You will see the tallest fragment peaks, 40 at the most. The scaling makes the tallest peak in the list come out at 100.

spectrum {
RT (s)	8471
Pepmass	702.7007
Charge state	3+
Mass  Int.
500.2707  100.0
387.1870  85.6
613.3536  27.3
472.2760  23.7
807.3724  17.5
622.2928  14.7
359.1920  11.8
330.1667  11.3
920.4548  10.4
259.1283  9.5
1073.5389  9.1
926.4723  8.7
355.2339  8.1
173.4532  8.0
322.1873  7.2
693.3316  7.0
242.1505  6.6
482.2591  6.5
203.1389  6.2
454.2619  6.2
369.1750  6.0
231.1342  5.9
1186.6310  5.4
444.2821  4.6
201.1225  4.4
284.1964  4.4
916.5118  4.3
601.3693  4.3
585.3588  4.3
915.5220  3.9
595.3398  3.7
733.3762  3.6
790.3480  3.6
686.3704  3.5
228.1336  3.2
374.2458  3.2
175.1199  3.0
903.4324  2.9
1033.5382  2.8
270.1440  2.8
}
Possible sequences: {"DKLITPEEFLLNAGQDFR": "90%"}
PTMs: none
Theoretical neutral mass: 2105.0793 Da
Precursor mass error: +0.5 ppm
Matched intensity: 20%
Bond coverage: 8 of 17
Fragment annotation:
m/z 807.3724: y7
m/z 622.2928: y5
m/z 920.4548: y8
m/z 1073.5389: b9
m/z 926.4723: b8
m/z 322.1873: y2
m/z 693.3316: y6
m/z 1186.6310: b10
m/z 790.3480: y7-NH3
m/z 175.1199: y1
m/z 903.4324: y8-NH3
m/z 1033.5382: y9

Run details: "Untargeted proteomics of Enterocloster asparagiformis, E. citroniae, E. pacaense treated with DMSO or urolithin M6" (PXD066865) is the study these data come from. The sample: material: cell lysate; treatment: vehicle (DMSO); time: 4 h. Digestion of the proteins employed trypsin. MS used: Orbitrap Fusion.